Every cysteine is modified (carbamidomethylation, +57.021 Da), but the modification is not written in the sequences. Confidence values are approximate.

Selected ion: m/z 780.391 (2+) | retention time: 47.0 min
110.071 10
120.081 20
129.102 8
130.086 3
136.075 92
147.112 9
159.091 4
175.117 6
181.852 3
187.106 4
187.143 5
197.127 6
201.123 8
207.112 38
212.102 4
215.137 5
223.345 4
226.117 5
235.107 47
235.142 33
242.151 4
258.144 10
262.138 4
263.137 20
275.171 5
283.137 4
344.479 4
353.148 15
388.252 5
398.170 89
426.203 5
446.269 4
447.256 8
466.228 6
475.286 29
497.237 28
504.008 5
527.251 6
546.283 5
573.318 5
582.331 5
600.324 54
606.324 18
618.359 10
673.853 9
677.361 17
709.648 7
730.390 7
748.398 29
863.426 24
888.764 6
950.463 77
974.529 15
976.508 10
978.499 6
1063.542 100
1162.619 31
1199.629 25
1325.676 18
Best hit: AYYVLSDAAMSLQK 0.99
Modifications: none | Molecular formula: C70H110N16O22S | Share of listed intensity explained: 72% | Bond coverage: 12 of 13 | Protein: Erythroid differentiation-related factor 1 (EDRF1, Q3B7T1) | Position in protein: 695-708 | Stretches of unproven order: A1-Y2
Peak assignments: y1 +K 147.11; y2 +Q 275.17; y3 +L 388.25; y4 +S 475.29; y5 +M 606.32; y6 +A 677.36; y7 +A 748.40; y8 +D 863.43; y9 +S 950.46; y10 +L 1063.54; y11 +V 1162.62; y12 +Y 1325.68; b2 +AY 235.11; b3 +Y 398.17; b4 +V 497.24; y1-H2O 129.10; y1-NH3 130.09; y2-NH3 258.14; y7-H2O 730.39; a2 207.11; LS internal 201.12; YV-CO internal 235.14; LQ internal 242.15; YV internal 263.14; YYV internal 426.20; imm Y 136.08

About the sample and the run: Material from Homo sapiens was analysed. The peptides come from proteins digested with trypsin. The peptide ions were fragmented by HCD.